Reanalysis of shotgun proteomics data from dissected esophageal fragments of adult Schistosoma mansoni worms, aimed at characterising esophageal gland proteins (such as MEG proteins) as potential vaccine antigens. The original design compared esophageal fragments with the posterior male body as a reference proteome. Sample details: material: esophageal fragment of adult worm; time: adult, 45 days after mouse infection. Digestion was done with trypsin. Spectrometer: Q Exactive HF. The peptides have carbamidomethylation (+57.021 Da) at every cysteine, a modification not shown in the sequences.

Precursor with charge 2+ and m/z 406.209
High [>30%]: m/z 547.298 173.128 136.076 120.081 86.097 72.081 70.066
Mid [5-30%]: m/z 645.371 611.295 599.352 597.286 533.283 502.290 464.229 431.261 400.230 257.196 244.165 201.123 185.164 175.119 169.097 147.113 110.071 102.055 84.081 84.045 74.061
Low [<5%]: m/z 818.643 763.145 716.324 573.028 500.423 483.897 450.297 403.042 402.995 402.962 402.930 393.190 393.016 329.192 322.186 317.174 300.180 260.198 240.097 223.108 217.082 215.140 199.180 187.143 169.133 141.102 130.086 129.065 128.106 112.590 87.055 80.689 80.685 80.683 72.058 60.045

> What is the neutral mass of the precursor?
With 1.00728 as the proton mass, (m/z − 1.00728) × 2 = 810.403 Da.

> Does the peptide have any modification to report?
Yes, as follows: oxidation on M5.

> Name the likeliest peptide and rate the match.
SLFAM(+15.99)AR - 95%

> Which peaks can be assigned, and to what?
60.045 -> a1+ | 86.097 -> Imm-L/I | 120.081 -> Imm-F | 173.128 -> a2+ | 175.119 -> y1+ | 201.123 -> b2+ | 329.192 -> y3-CH4SO+ | 393.190 -> y3+ | 400.230 -> y4-CH4SO+ | 464.229 -> y4+ | 547.298 -> y5-CH4SO+ | 611.295 -> y5+

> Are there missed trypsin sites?
No.